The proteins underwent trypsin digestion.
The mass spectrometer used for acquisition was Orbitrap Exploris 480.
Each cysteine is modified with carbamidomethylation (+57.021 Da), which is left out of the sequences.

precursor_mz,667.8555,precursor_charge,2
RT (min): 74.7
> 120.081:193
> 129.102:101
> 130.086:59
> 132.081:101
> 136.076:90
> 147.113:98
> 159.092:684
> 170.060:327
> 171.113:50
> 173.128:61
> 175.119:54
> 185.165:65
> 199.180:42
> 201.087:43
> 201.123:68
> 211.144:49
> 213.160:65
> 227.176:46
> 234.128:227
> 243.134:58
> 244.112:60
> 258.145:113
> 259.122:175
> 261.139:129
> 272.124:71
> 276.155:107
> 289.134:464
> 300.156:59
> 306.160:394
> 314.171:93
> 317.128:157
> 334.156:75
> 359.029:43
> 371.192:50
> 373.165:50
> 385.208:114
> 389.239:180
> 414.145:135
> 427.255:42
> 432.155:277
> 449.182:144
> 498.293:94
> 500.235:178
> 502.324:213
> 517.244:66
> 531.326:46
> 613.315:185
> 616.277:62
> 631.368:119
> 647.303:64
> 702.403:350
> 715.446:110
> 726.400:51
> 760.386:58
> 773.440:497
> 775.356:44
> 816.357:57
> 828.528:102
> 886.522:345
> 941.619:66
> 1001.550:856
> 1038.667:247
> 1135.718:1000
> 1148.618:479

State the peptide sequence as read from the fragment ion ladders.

Given a precursor m/z of 667.8555 and a charge of 2+, the neutral mass equals 1333.696 Da.

y series, C-terminal end first, starting from the mass of water plus a proton (19.018):
y1 147.113: +128.095 = K
y2 276.155: +129.042 = E
y3 389.239: +113.084 = L/I
y4 502.324: +113.085 = L/I
y5 631.368: +129.044 = E
y6 702.403: +71.035 = A
y7 773.440: +71.037 = A
y8 886.522: +113.082 = L/I
y9 1001.550: +115.028 = D
y10 1148.618: +147.068 = F
What remains between the final y ion and the whole peptide (MH+)? 186.09 = W

b series, N-terminal end first, starting from the mass of a proton (1.007):
b2 334.156: +333.149 = a gap (could be F + W, in either order)
b3 449.182: +115.026 = D

Assigned peptide WFDLAAELLEK, theoretical mass 1333.692 Da. The masses do not tell L from I, so that choice is not read from the ladders.

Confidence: very strong
Assigned peaks:
| m/z | ion |
|---|---|
| 1001.550 | y9 |
| 159.092 | imm(W) |
| 773.440 | y7 |
| 1148.618 | y10 |
| 306.160 | a2 |
| 702.403 | y6 |
| 886.522 | y8 |
| 502.324 | y4 |
| 120.081 | imm(F) |
| 389.239 | y3 |
| 449.182 | b3 |
| 631.368 | y5 |
| 385.208 | internal LAAE |
| 258.145 | y2-H2O |
| 276.155 | y2 |
| 129.102 | y1-H2O |
| 147.113 | y1 |
| 314.171 | internal AEL |
| 334.156 | b2 |
| 272.124 | internal AAE |
| 130.086 | y1-NH3 |
| 300.156 | internal DLA |
| 243.134 | internal EL |
| 371.192 | internal DLAA |
| 227.176 | internal LL |
| 201.087 | internal AE |
| 427.255 | internal AELL |
| 199.180 | internal LL-CO |